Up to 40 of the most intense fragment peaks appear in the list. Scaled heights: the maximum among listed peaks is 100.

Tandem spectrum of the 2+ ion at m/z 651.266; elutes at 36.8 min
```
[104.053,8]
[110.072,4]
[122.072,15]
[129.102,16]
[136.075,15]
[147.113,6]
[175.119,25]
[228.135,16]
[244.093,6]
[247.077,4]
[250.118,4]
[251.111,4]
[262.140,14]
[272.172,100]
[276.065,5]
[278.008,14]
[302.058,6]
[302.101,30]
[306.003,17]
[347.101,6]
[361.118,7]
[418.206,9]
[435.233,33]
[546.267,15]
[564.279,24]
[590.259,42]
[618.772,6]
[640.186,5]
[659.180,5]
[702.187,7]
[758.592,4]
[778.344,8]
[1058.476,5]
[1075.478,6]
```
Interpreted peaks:
mz,ion
175.12,y1
272.17,y2
778.34,y6
247.08,b2
361.12,b3
104.05,immonium M
136.08,immonium Y
Candidate sequences:
  MDNYNYNDPR: high
PTMs: none
Monoisotopic mass: 1300.5142 Da
Backbone bonds with an ion: 5 of 9
Organism: Arabidopsis thaliana
Stretches of unproven order: M1-D2, N5-D8

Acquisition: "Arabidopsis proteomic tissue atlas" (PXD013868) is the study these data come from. The sample under study is from Arabidopsis thaliana. Conditions of this sample: strain: Columbia-0; genotype: wild type. The digestion used trypsin. Which instrument and fragmentation? Q Exactive HF and HCD.